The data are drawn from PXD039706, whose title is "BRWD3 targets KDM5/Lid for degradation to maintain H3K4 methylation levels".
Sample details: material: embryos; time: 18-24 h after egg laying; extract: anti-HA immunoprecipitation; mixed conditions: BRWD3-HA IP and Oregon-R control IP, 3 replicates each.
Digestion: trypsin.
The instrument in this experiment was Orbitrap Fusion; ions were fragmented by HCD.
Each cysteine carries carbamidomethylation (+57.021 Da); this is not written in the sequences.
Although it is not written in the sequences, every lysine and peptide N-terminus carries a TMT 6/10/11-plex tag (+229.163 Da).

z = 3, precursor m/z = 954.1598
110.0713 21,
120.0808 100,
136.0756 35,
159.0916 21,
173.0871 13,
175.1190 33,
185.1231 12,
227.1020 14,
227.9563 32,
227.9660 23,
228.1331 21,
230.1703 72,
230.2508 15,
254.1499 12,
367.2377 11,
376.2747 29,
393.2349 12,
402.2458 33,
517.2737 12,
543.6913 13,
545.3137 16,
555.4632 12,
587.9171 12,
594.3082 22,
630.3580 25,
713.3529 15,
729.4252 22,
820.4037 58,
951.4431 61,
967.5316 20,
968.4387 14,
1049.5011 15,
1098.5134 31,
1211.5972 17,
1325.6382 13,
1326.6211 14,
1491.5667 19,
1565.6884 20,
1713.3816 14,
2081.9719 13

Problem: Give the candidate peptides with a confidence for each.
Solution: YNSPEMFLNVQNNITHVLDQVR (99%)

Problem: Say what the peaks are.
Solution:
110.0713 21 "immonium H",
120.0808 100 "immonium F",
136.0756 35 "immonium Y",
159.0916 21 "?",
173.0871 13 "?",
175.1190 33 "y1",
185.1231 12 "?",
227.1020 14 "int(PE)",
227.9563 32 "?",
227.9660 23 "?",
228.1331 21 "int(LN)",
230.1703 72 "intact tag",
230.2508 15 "?",
254.1499 12 "?",
367.2377 11 "?",
376.2747 29 "?",
393.2349 12 "b1",
402.2458 33 "y3",
517.2737 12 "y4",
543.6913 13 "?",
545.3137 16 "?",
555.4632 12 "?",
587.9171 12 "?",
594.3082 22 "b3",
630.3580 25 "y5",
713.3529 15 "?",
729.4252 22 "y6",
820.4037 58 "b5",
951.4431 61 "b6",
967.5316 20 "y8",
968.4387 14 "?",
1049.5011 15 "?",
1098.5134 31 "b7",
1211.5972 17 "b8",
1325.6382 13 "b9",
1326.6211 14 "?",
1491.5667 19 "?",
1565.6884 20 "?",
1713.3816 14 "?",
2081.9719 13 "?"

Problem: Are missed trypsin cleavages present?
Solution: No missed cleavages.

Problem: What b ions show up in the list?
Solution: b1, b3, b5, b6, b7, b8 and b9.

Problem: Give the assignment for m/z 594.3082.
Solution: m/z 594.3082, ion b3, the first 3 residues (YNS), charge 1+.